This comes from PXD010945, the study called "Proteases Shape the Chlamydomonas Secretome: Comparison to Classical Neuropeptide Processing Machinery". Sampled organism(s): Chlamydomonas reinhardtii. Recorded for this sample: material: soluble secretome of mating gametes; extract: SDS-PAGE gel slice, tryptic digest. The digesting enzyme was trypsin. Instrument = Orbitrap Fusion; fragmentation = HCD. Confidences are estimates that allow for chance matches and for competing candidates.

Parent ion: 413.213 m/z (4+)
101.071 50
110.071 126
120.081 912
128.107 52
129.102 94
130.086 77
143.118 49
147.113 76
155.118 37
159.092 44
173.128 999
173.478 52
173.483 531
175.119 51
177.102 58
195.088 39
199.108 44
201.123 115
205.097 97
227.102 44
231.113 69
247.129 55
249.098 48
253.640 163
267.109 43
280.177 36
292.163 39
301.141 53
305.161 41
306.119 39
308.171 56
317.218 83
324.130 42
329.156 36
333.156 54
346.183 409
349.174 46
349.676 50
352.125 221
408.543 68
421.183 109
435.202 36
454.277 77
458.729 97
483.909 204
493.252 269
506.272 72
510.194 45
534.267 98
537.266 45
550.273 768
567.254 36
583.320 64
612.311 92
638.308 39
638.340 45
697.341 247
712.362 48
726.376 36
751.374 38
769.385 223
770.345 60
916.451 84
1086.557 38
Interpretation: TVPEHGIFGEEHGLK
Estimated confidence: confident, 99%
Close rivals: none
Intensity explained: 54% | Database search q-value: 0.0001 | Source protein: histidinol-phosphatase (CHLRE_17g723550v5, A8J6J4) | Protein positions: 96-110 | Taxon: Chlamydomonas reinhardtii | Precursor neutral mass: 1648.823 Da | Order taken from the database: T1-V2, P3-E4, G6-I7, G13-L14
Matched peaks:
* 173.128 = a2
* 120.081 = imm. F
* 769.385 = y7
* 483.909 = y13^3
* 110.071 = imm. H
* 201.123 = b2
* 421.183 = int(PEHG)
* 534.267 = int(PEHGI)
* 205.097 = int(FG)
* 458.729 = y8^2
* 129.102 = y1-H2O
* 612.311 = y11^2
* 916.451 = y8
* 317.218 = y3
* 454.277 = y4
* 130.086 = y1-NH3
* 147.113 = y1
* 506.272 = y9-H2O^2
* 408.543 = y11^3
* 583.320 = y5
* 177.102 = int(FG-CO)
* 308.171 = int(HGI)
* 712.362 = y6
* 249.098 = int(EH-H2O)
* 199.108 = int(PE-CO)
* 227.102 = int(PE)
* 267.109 = int(EH)
* 324.130 = int(EHG)
* 306.119 = int(EHG-H2O)
* 195.088 = int(HG)
* 292.163 = y5^2
* 751.374 = y7-H2O
* 1086.557 = y10
Likely co-fragmented peptide: GAFGFGGGR, charge 2, m/z 413.20; its peaks: y1 175.119, b4 333.156, y4 346.183, y5 493.252, y6 550.273, y7 697.341